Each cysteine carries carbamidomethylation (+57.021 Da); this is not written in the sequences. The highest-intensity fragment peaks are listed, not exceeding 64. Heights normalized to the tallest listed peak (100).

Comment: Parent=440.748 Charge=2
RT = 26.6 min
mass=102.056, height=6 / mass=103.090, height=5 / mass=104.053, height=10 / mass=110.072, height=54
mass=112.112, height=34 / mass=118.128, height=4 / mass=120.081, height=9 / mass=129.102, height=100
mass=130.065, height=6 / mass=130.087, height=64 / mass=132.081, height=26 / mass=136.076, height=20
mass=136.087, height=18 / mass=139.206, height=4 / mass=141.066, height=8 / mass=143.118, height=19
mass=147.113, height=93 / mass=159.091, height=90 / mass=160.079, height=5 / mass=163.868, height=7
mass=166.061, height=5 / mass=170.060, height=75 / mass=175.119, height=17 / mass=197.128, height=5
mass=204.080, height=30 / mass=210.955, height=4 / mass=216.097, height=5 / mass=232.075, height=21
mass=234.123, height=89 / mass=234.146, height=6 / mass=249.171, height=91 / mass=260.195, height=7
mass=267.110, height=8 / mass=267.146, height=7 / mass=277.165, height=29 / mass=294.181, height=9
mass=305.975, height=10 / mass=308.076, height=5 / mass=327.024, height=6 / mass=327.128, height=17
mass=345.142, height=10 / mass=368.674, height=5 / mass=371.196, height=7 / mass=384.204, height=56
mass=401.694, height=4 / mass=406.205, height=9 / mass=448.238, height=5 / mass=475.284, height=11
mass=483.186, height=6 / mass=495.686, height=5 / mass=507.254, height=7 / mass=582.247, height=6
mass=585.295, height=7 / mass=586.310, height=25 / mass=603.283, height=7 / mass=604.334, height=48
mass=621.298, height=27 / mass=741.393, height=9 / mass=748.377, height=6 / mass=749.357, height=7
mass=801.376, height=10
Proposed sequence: (+26)-IHETNLK - very likely, 85% / other - long shot, 15%
Mods: an acetaldehyde adduct on the N-terminus; Calculated mass: 879.4814 Da; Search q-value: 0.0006; Species: Homo sapiens; Measured neutral mass: 879.481 Da
Marked peaks:
m/z 102.056: imm. E
m/z 110.072: imm. H
m/z 112.112: a1
m/z 129.102: y1-H2O
m/z 130.087: y1-NH3
m/z 147.113: y1
m/z 216.097: internal TN
m/z 249.171: a2
m/z 260.195: y2
m/z 267.110: internal HE
m/z 277.165: b2
m/z 327.128: internal ETN-H2O
m/z 345.142: internal ETN
m/z 371.196: y6++
m/z 406.205: b3
m/z 475.284: y4
m/z 507.254: b4
m/z 586.310: y5-H2O
m/z 603.283: b5-H2O
m/z 604.334: y5
m/z 621.298: b5
m/z 741.393: y6

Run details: Organism of origin: Homo sapiens. The sample: run type: fraction series; material: kidney cortex biopsy, pooled; fraction: gel slice 09. The proteins underwent trypsin digestion. MS instrument: Q Exactive HF.